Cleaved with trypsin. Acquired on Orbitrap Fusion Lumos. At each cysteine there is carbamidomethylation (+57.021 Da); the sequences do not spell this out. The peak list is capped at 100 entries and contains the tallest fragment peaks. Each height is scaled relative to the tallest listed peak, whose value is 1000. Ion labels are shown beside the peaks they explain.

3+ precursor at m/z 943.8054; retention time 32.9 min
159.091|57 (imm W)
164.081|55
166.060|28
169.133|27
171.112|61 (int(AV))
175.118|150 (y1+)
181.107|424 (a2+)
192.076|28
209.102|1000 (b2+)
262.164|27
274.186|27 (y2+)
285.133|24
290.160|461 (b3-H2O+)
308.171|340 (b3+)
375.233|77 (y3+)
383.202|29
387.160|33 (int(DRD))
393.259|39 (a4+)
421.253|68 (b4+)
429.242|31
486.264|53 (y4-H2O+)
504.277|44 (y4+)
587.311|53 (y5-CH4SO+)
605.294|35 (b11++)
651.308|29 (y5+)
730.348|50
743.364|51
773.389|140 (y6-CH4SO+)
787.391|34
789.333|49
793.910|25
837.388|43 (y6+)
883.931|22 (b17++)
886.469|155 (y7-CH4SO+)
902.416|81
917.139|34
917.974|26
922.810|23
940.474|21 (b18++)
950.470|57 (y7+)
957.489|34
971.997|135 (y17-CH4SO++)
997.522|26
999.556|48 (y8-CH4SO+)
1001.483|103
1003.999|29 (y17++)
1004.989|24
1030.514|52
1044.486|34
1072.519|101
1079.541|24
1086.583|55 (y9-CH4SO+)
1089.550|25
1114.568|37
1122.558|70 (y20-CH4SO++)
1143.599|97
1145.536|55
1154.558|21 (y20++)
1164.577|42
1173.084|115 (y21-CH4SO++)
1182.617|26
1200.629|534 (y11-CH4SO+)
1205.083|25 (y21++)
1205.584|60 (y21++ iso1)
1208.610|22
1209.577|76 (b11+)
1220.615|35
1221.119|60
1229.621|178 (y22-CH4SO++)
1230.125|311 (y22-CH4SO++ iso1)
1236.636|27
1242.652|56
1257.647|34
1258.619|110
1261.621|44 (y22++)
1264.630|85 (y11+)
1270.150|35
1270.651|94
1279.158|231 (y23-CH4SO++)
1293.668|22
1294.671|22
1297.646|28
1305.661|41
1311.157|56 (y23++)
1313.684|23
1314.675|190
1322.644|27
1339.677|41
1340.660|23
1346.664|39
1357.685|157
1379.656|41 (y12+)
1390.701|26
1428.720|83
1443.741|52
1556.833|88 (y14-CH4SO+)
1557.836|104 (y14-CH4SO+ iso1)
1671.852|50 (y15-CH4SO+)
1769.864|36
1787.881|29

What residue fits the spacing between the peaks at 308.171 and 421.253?
The difference is 113.082, which corresponds to leucine or isoleucine (L/I), residue mass 113.084.

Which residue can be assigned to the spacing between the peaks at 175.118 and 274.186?
A difference of 99.068 is observed; it matches valine (V), residue mass 99.068.

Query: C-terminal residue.
Arginine, R.

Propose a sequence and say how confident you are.
HAVITSVDRDDLKDGGSIIWM[+15.9949]ETVR
Certainty: 0.99
Next best: none close

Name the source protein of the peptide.
Lipoyl synthase (lipA, A5FNF9), residues 104 to 128.

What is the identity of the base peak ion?
The annotation at m/z 209.102 is b2+, which stands for the first 2 residues (HA), charge 1+.